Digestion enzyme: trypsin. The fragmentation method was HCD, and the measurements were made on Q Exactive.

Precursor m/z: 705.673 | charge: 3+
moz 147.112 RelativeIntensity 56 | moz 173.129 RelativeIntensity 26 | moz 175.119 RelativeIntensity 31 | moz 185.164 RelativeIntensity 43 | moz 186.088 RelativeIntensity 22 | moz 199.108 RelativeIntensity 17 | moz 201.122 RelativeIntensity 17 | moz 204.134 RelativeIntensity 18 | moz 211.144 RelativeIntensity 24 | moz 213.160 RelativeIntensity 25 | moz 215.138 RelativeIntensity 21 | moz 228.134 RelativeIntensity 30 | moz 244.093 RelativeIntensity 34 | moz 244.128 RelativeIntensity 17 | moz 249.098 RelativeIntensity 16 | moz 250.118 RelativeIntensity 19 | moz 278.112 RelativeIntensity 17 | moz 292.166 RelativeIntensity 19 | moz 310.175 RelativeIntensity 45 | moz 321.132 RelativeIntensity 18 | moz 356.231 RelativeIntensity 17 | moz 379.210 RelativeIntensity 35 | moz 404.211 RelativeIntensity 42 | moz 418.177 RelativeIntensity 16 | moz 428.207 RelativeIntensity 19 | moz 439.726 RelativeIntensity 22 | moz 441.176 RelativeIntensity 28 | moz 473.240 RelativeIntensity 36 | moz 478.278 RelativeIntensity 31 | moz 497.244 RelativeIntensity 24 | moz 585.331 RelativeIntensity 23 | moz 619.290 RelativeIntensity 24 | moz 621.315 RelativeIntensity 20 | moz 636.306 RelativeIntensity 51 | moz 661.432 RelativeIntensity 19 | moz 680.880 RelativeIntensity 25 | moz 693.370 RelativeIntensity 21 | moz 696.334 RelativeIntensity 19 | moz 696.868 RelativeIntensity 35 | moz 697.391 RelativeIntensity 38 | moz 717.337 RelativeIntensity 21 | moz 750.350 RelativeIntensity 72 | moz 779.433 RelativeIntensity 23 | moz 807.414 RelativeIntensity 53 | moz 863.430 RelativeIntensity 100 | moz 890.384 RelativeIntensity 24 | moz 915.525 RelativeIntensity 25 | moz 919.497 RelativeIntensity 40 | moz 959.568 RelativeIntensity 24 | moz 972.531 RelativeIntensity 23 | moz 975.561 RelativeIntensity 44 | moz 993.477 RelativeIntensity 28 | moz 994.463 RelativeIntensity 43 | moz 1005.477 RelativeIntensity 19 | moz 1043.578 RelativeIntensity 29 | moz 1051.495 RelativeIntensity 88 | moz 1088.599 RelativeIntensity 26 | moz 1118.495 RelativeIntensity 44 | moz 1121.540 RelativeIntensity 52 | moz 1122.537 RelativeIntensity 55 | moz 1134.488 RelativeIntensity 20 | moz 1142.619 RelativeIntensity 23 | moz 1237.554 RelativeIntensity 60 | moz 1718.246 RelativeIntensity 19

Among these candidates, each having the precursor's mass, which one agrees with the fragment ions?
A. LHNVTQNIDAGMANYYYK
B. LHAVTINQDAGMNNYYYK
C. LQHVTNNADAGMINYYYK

The answer is C.

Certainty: very strong, 99%
Fragment matches:
- y1, 147.11
- VT-CO internal, 173.13
- NA internal, 186.09
- VT internal, 201.12
- IN internal, 228.13
- DAG internal, 244.09
- NY-CO internal, 250.12
- NY internal, 278.11
- y2-H2O, 292.17
- y2, 310.18
- b3, 379.21
- b7²⁺, 404.21
- b8²⁺, 439.73
- NYY internal, 441.18
- y3, 473.24
- b4, 478.28
- b9²⁺, 497.24
- y10²⁺, 619.29
- y4, 636.31
- b6, 693.37
- y5, 750.35
- b7, 807.41
- y6, 863.43
- b9, 993.48
- y7, 994.46
- y8, 1051.50
- b11, 1121.54
- y9, 1122.54
- y10, 1237.55